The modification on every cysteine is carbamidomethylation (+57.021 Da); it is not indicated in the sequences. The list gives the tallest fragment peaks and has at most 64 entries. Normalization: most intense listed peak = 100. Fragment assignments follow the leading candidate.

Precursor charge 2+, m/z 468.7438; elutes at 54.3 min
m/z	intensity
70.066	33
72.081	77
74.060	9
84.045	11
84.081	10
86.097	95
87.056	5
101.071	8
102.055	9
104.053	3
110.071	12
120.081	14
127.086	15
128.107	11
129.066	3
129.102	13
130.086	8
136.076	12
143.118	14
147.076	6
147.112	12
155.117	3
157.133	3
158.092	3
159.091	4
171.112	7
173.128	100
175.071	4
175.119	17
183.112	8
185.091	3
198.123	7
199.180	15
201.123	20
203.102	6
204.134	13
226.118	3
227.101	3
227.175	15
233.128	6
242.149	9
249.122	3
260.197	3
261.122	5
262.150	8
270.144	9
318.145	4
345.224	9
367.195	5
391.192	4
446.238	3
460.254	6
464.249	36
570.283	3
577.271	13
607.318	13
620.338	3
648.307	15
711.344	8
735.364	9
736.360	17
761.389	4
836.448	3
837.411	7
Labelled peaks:
  175.119 y1
  345.224 y3
  460.254 y4
  607.318 y5
  736.360 y6
  837.411 y7
  201.123 b2
  158.092 y1-NH3
  183.112 b2-H2O
  173.128 a2
  72.081 V immonium
  74.060 T immonium
  84.045 E-H2O immonium
  102.055 E immonium
  120.081 F immonium
Best match: VTEFDAVR (prob. 0.99)
Mods: none; Elemental formula: C41H65N11O14; Calculated monoisotopic mass: 935.4712 Da; Matched intensity: 39%; From protein: Vacuolar protein sorting-associated protein 45 (Vps45, P97390); Precursor neutral mass: 935.473 Da; Order not fixed by the main ion series: A6-V7
Likely interfering peptide: SSLAWESR/2 at m/z 468.23, with b2 175.071, y2 262.150, y3 391.192, y4 577.271, y5 648.307, y6 761.389

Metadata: Taxonomy: Mus musculus. Experimental condition: genotype: wild type. The proteins underwent trypsin digestion. Spectra were acquired by HCD fragmentation; the instrument was Q Exactive Plus.